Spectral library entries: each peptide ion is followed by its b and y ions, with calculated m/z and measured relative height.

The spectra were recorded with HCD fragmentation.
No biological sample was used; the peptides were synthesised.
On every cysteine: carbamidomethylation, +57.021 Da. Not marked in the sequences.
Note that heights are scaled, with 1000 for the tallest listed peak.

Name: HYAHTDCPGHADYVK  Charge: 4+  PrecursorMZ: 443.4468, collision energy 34
MZ 454.85 INT 1000 b12^3; MZ 301.13 INT 769 b2; MZ 147.11 INT 765 y1; MZ 363.15 INT 625 b6^2; MZ 372.17 INT 595 b3; MZ 255.12 INT 566 b4^2; MZ 443.17 INT 528 b7^2; MZ 595.31 INT 465 y5
MZ 681.77 INT 367 b12^2; MZ 409.24 INT 344 y3; MZ 886.44 INT 302 y8; MZ 520.21 INT 289 b9^2; MZ 246.18 INT 274 y2; MZ 509.23 INT 274 b4; MZ 885.33 INT 248 b7; MZ 392.83 INT 234 b10^3
MZ 524.27 INT 195 y4; MZ 725.30 INT 183 b6; MZ 366.69 INT 177 y6^2; MZ 588.74 INT 166 b10^2; MZ 443.72 INT 153 y8^2; MZ 1039.41 INT 149 b9; MZ 732.37 INT 145 y6; MZ 305.64 INT 126 b5^2
MZ 416.51 INT 117 b11^3; MZ 789.39 INT 107 y7; MZ 491.70 INT 85 b8^2; MZ 523.74 INT 79 y9^2; MZ 467.21 INT 70 y12^3; MZ 624.25 INT 67 b11^2; MZ 610.27 INT 44 b5; MZ 631.78 INT 33 y11^2

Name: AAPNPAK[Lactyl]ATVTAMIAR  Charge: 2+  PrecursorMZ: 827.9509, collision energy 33
MZ 1301.72 INT 1000 y12; MZ 933.52 INT 967 y9; MZ 862.48 INT 891 y8; MZ 651.37 INT 722 y12^2; MZ 1133.63 INT 524 y10; MZ 662.37 INT 260 y6; MZ 1204.67 INT 206 y11; MZ 761.43 INT 177 y7
MZ 175.12 INT 168 y1; MZ 756.91 INT 168 y14^2; MZ 561.32 INT 79 y5; MZ 1512.82 INT 65 y14; MZ 240.13 INT 47 b3; MZ 359.24 INT 46 y3; MZ 397.21 INT 40 b8^2; MZ 246.16 INT 39 y2
MZ 708.39 INT 39 y13^2; MZ 792.43 INT 37 y15^2; MZ 522.27 INT 35 b6; MZ 354.18 INT 30 b4; MZ 490.28 INT 27 y4; MZ 143.08 INT 27 b2; MZ 722.38 INT 24 b7; MZ 451.23 INT 19 b5
MZ 567.32 INT 16 y10^2

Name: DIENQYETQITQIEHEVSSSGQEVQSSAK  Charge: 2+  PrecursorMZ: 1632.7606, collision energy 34
MZ 392.21 INT 1000 y4; MZ 520.27 INT 880 y5; MZ 600.26 INT 657 b5; MZ 619.34 INT 588 y6; MZ 1194.56 INT 564 y12; MZ 305.18 INT 521 y3; MZ 1293.63 INT 463 y13; MZ 763.33 INT 451 b6
MZ 933.46 INT 430 y9; MZ 472.20 INT 396 b4; MZ 358.16 INT 390 b3; MZ 229.12 INT 355 b2; MZ 1020.50 INT 348 y10; MZ 892.37 INT 329 b7; MZ 1107.53 INT 329 y11; MZ 993.42 INT 282 b8
MZ 218.15 INT 267 y2; MZ 147.11 INT 257 y1; MZ 748.38 INT 250 y7; MZ 1422.67 INT 219 y14

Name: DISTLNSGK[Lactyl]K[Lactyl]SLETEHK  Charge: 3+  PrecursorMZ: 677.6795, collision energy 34
MZ 843.42 INT 1000 y7; MZ 1043.54 INT 858 y8; MZ 229.12 INT 667 b2; MZ 514.26 INT 412 y4; MZ 1300.67 INT 399 y10; MZ 1387.71 INT 395 y11; MZ 643.30 INT 391 y5; MZ 284.17 INT 335 y2
MZ 1388.73 INT 312 b12; MZ 756.39 INT 259 y6; MZ 1501.75 INT 258 y12; MZ 694.36 INT 242 y11^2; MZ 751.38 INT 241 y12^2; MZ 147.11 INT 214 y1; MZ 694.87 INT 184 b12^2; MZ 901.96 INT 168 y15^2
MZ 807.92 INT 158 y13^2; MZ 1243.65 INT 156 y9; MZ 650.84 INT 138 y10^2; MZ 316.15 INT 112 b3; MZ 413.21 INT 106 y3; MZ 858.44 INT 80 y14^2; MZ 622.33 INT 66 y9^2; MZ 530.28 INT 43 b5
MZ 422.21 INT 38 y7^2; MZ 759.39 INT 31 b13^2; MZ 522.27 INT 28 y8^2